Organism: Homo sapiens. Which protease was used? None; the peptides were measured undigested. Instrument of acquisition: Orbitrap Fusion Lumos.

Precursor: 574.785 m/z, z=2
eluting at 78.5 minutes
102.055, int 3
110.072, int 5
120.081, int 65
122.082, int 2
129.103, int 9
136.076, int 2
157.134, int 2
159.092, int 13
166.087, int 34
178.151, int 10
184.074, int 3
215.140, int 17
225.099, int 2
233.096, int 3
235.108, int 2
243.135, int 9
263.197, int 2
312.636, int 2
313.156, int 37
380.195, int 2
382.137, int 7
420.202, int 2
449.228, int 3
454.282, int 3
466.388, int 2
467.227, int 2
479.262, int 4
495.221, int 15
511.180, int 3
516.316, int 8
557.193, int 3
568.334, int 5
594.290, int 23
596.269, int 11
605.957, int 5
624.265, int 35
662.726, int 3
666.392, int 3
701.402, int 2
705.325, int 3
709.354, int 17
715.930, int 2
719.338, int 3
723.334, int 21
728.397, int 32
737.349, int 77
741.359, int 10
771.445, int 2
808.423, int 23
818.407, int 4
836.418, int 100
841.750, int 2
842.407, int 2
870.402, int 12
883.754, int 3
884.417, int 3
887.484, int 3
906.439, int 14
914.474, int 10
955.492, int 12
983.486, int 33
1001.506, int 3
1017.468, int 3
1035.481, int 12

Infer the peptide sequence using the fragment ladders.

In neutral form, the 2+ precursor at m/z 574.785 has a mass of 1147.555 Da.

Here is the y series, read from the C-terminus and starting from water plus a proton (19.018):
y1 166.087: +147.069 = F
y2 313.156: +147.069 = F
y? 906.439: +593.283 = a stretch that the mass alone does not identify
y? 1035.481: +129.042 = E
Whole peptide (MH+) minus the last y ion: 113.08 = L/I

b fragments, read from the N-terminus, starting with one proton (1.007):
b2 243.135: +242.128 = a gap, perhaps E + L/I, or K + N
b? 624.265: +381.130 = a stretch that the mass alone does not identify
b? 737.349: +113.084 = L/I
b? 836.418: +99.069 = V
b? 983.486: +147.068 = F
Delta mass, final b ion to full peptide (MH+ minus water): 147.07 = F

What the steps support is LE{381.130}LVFF; they leave the rest open. Leu and Ile weigh the same, so both are written L.

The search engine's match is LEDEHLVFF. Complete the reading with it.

The gap of 381.130 is DEH, calculated 381.128.
Peptide mass: 1147.555 Da (calculated).

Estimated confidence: 85%
Alternative assignments: LEDHELVFF (10%)
Assignments, assuming the first: 836.418 [b7], 737.349 [b6], 120.081 [immonium F], 313.156 [y2], 624.265 [b5], 166.087 [y1], 983.486 [b8], 808.423 [a7], 215.140 [a2], 709.354 [a6], 495.221 [int DEHL], 906.439 [y7], 1035.481 [y8], 955.492 [a8], 596.269 [a5], 243.135 [b2], 382.137 [int DEH], 110.072 [immonium H], 818.407 [b7-H2O], 479.262 [int EHLV], 511.180 [int EDEH], 1017.468 [y8-H2O], 102.055 [immonium E], 719.338 [b6-H2O], 380.195 [int EHL], 312.636 [b5++]